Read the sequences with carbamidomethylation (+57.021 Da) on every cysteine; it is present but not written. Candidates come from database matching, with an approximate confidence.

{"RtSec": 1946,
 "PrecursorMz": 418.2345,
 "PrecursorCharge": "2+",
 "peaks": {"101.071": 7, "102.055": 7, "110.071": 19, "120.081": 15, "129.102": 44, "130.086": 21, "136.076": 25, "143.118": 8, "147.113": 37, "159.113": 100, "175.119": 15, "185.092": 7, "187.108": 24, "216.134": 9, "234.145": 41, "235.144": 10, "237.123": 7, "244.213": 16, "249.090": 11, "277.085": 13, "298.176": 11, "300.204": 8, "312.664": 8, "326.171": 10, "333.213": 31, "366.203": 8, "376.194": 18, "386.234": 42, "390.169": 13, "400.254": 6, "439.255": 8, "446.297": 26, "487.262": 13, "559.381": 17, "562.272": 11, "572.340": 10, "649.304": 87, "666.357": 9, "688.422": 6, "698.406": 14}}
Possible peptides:
1. M(ox)EIIVSK (confident, 99%)
Molecular formula: C36H66N8O12S
Theoretical neutral mass: 834.4521 Da
Precursor mass error: +2.8 ppm
Explained intensity: 42%
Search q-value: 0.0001
Protein's organism: Entamoeba histolytica
Matched peaks:
* 102.055 = Imm-E
* 129.102 = y1-H2O
* 130.086 = y1-NH3
* 147.113 = y1
* 216.134 = y2-H2O
* 234.145 = y2
* 249.090 = a2
* 277.085 = b2
* 326.171 = b3-CH4SO
* 333.213 = y3
* 386.234 = prec-CH4SO^2
* 390.169 = b3
* 439.255 = b4-CH4SO
* 446.297 = y4
* 559.381 = y5
* 688.422 = y6

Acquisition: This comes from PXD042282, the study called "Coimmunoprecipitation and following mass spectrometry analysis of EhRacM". The sample comes from Entamoeba histolytica HM-1:IMSS. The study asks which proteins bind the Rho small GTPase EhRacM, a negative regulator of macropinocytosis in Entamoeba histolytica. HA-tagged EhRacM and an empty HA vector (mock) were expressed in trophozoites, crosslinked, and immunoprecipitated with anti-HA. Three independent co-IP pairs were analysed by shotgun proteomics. The sample: strain: HM-1:IMSS; material: trophozoites; genotype: HA-EhRacM overexpression; treatment: DSP crosslinking; medium: BIS medium; extract: anti-HA co-immunoprecipitation eluate. Digestion was done with trypsin. Instrument = Orbitrap Fusion Lumos.